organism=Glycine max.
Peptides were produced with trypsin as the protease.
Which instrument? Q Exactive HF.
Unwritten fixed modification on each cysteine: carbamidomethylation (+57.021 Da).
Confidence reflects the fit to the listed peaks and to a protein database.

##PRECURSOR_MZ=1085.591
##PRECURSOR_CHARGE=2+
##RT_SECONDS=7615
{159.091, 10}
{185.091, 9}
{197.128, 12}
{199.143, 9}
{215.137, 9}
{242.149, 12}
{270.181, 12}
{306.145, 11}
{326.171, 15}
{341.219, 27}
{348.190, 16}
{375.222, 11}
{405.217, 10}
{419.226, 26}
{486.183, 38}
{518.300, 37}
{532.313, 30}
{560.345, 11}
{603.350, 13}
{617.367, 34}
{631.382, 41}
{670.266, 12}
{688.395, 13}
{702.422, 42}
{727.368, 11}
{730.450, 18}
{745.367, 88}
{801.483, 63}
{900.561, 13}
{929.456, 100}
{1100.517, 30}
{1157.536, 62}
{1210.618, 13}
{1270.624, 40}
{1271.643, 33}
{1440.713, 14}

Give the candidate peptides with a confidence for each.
{"VVAAYLLAVLGGNPSPSADDIK": "99%"}

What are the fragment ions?
185.09 int(PS); 199.14 b2; 242.15 int(VAA); 270.18 b3; 306.15 int(AAY); 341.22 b4; 348.19 int(AYL); 375.22 y3; 419.23 int(AAYL); 486.18 int(PSADD); 617.37 b6; 727.37 y7-H2O; 730.45 b7; 745.37 y7; 801.48 b8; 900.56 b9; 929.46 y9; 1100.52 y11; 1157.54 y12; 1270.62 y13; 1440.71 y15

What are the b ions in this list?
b2, b3, b4, b6, b7, b8 and b9.

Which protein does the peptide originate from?
Uncharacterized protein (GLYMA_13G318200, K7M324), residues 38 to 59 (shared; other genes: 1).

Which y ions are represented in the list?
y3, y7, y9, y11, y12, y13 and y15.

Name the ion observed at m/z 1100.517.
mz=1100.517; ion=y11; description=the last 11 residues (GNPSPSADDIK), charge 1+